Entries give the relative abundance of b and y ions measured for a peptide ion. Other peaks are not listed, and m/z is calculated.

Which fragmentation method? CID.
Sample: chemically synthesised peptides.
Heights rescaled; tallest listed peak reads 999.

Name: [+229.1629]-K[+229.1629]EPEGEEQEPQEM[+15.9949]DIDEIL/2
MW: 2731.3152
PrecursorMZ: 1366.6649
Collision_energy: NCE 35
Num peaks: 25
587.428 110 b1+
716.471 230 b2+
717.367 40 y6+
757.891 100 b9++
806.417 10 b10++
813.523 10 b3+
870.446 80 b11++
934.968 180 b12++
942.566 200 b4+
999.588 60 b5+
1008.485 50 b13++
1065.999 290 b14++
1122.541 100 b15++
1128.630 160 b6+
1180.054 300 b16++
1218.556 180 y10+
1244.576 559 b17++
1257.673 180 b7+
1301.118 519 b18++
1385.731 190 b8+
1514.774 999 b9+
1611.827 20 b10+
1739.885 60 b11+
1790.764 20 y15+
1868.928 80 b12+

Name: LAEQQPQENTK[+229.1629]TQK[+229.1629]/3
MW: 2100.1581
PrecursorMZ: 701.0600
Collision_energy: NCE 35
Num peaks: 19
314.171 10 b3+
376.276 30 y1+
442.230 20 b4+
481.824 30 y4++
504.334 20 y2+
532.347 30 y5++
570.288 100 b5+
589.369 60 y6++
605.382 50 y3+
653.890 40 y7++
667.341 20 b6+
717.919 20 y8++
748.899 40 b11++
766.446 999 y9++
799.423 10 b12++
830.475 130 y10++
863.452 20 b13++
894.504 40 y11++
959.026 20 y12++

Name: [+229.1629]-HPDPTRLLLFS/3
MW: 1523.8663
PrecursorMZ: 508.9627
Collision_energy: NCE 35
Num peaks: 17
253.118 140 y2+
290.158 549 b3++
338.684 10 b4++
366.202 40 y3+
367.229 360 b1+
425.263 230 y7++
464.282 140 b2+
467.259 40 b6++
473.790 999 y8++
479.286 60 y4+
523.801 10 b7++
579.309 450 b3+
580.343 569 b8++
636.885 749 b9++
710.419 979 b10++
748.472 10 y6+
946.572 190 y8+

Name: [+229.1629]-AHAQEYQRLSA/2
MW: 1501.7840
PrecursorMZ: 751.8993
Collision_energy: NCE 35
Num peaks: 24
301.207 260 b1+
383.706 100 b5++
438.266 320 b2+
446.272 90 y4+
465.238 110 b6++
497.751 30 y8++
509.303 250 b3+
529.267 180 b7++
533.270 20 y9++
574.331 120 y5+
601.799 280 y10++
607.317 999 b8++
637.362 420 b4+
663.859 480 b9++
707.375 859 b10++
737.394 539 y6+
766.405 490 b5+
866.437 180 y7+
929.468 260 b6+
994.495 380 y8+
1057.526 170 b7+
1065.532 549 y9+
1202.591 599 y10+
1213.628 20 b8+

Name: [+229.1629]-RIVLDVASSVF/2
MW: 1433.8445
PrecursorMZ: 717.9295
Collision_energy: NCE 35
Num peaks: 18
265.155 29 y2+
386.271 29 b1+
413.771 724 b5++
439.219 14 y4+
463.305 159 b6++
499.355 275 b2+
542.340 348 b8++
585.856 999 b9++
598.424 58 b3+
609.324 58 y6+
635.390 666 b10++
711.508 14 b4+
826.535 348 b5+
925.603 101 b6+
996.640 159 b7+
1083.672 72 b8+
1170.704 159 b9+
1269.773 43 b10+

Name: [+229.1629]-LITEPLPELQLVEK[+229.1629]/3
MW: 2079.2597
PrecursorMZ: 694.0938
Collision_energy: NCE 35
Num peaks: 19
302.697 46 y3++
343.254 46 b1+
376.276 418 y1+
456.338 46 b2+
479.810 23 y6++
505.318 999 y2+
557.386 23 b3+
592.858 349 y8++
604.387 906 y3+
649.400 46 y9++
686.429 70 b4+
717.471 186 y4+
783.481 23 b5+
845.529 93 y5+
869.514 23 y13++
896.565 627 b6+
1122.661 93 b8+
1235.745 46 b9+
1363.803 23 b10+

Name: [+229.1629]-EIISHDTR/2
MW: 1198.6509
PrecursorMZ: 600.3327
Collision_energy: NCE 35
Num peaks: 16
175.119 40 y1+
276.167 769 y2+
359.213 60 b1+
391.194 20 y3+
462.753 40 b6++
472.297 60 b2+
513.277 50 b7++
528.253 30 y4+
585.381 150 b3+
615.284 40 y5+
672.413 50 b4+
728.369 40 y6+
809.472 20 b5+
841.453 60 y7+
924.499 999 b6+
1025.547 90 b7+

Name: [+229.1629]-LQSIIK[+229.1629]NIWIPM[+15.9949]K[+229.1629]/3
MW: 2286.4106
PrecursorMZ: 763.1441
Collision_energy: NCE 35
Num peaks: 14
376.276 67 y1+
558.345 33 b3+
571.389 100 b6++
620.364 333 y3+
628.411 300 b7++
671.429 133 b4+
684.953 400 b8++
733.448 67 y4+
777.992 599 b9++
809.002 33 y9++
834.534 999 b10++
919.527 100 y5+
973.089 33 y12++
1032.611 33 y6+

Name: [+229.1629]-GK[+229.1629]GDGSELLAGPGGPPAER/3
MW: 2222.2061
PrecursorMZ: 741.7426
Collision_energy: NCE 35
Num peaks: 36
390.704 110 y8++
408.753 979 b4++
419.214 30 y9++
437.263 20 b5++
472.251 50 y4+
480.779 80 b6++
545.301 679 b7++
569.304 180 y5+
601.843 899 b8++
626.326 140 y6+
644.450 140 b2+
658.385 999 b9++
683.347 140 y7+
693.903 849 b10++
701.471 10 b3+
722.414 849 b11++
770.940 10 b12++
780.400 619 y8+
790.389 60 y17++
799.451 80 b13++
816.498 50 b4+
827.962 280 b14++
837.421 879 y9+
876.488 20 b15++
908.458 669 y10+
960.551 40 b6+
1021.543 210 y11+
1025.054 120 b18++
1089.594 40 b7+
1134.627 80 y12+
1202.678 50 b8+
1263.669 10 y13+
1315.762 40 b9+
1386.799 40 b10+
1407.723 190 y15+
1443.821 50 b11+

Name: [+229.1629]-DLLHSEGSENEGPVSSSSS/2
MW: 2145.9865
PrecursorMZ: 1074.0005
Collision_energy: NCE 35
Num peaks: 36
345.197 100 b1+
454.178 30 y5+
458.281 110 b2+
571.365 260 b3+
599.301 30 b9++
650.299 140 y7+
656.323 130 b10++
707.321 270 y8+
708.424 430 b4+
720.844 250 b11++
749.355 410 b12++
788.822 80 y16++
795.456 140 b5+
797.881 320 b13++
836.363 50 y9+
845.364 10 y17++
847.415 999 b14++
890.931 310 b15++
924.499 310 b6+
934.447 120 b16++
950.406 130 y10+
977.963 100 b17++
981.520 120 b7+
1021.479 220 b18++
1166.481 10 y12+
1197.595 290 b9+
1223.502 80 y13+
1311.638 260 b10+
1352.545 30 y14+
1439.577 140 y15+
1440.680 689 b11+
1497.702 330 b12+
1576.636 100 y16+
1689.720 20 y17+
1693.823 80 b14+
1802.804 50 y18+

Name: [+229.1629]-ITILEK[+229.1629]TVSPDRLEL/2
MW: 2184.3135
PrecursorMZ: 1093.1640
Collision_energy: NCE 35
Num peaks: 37
343.254 66 b1+
415.224 13 y7++
444.302 118 b2+
464.759 13 y8++
515.282 53 y9++
530.330 618 y4+
557.386 145 b3+
629.413 302 b7++
645.357 118 y5+
670.470 131 b4+
678.947 79 b8++
693.911 66 y10++
722.463 79 b9++
742.409 263 y6+
758.433 105 y11++
770.989 79 b10++
799.513 237 b5+
814.975 880 y12++
828.503 171 b11++
829.441 250 y7+
871.517 66 y13++
906.553 342 b12++
922.041 145 y14++
928.510 513 y8+
963.095 657 b13++
1027.617 999 b14++
1029.557 973 y9+
1156.771 210 b6+
1257.818 105 b7+
1356.887 184 b8+
1386.815 210 y10+
1443.919 197 b9+
1515.858 145 y11+
1628.942 131 y12+
1655.998 342 b11+
1742.026 53 y13+
1843.074 105 y14+

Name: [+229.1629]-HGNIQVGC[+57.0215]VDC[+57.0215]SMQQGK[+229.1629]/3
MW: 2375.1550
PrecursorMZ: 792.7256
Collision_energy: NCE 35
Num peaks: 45
269.650 20 b3++
281.182 20 y3++
326.192 20 b4++
345.211 100 y4++
367.229 100 b1+
376.276 180 y1+
390.222 120 b5++
410.731 20 y5++
433.297 579 y2+
439.756 110 b6++
468.267 70 b7++
538.294 60 b3+
548.282 170 b8++
561.356 490 y3+
591.776 40 y8++
597.816 130 b9++
641.310 10 y9++
651.378 110 b4+
655.330 390 b10++
689.414 410 y4+
721.325 230 y10++
735.345 290 b11++
749.836 240 y11++
778.861 220 b12++
779.436 250 b5+
799.370 20 y12++
820.455 150 y5+
844.381 240 b13++
863.400 30 y13++
878.505 280 b6+
907.487 270 y6+
908.411 999 b14++
919.942 40 y14++
935.526 130 b7+
972.440 789 b15++
976.963 20 y15++
1000.951 130 b16++
1005.474 90 y16++
1067.517 160 y7+
1095.557 50 b8+
1182.544 210 y8+
1194.625 60 b9+
1281.613 30 y9+
1309.652 90 b10+
1498.665 70 y11+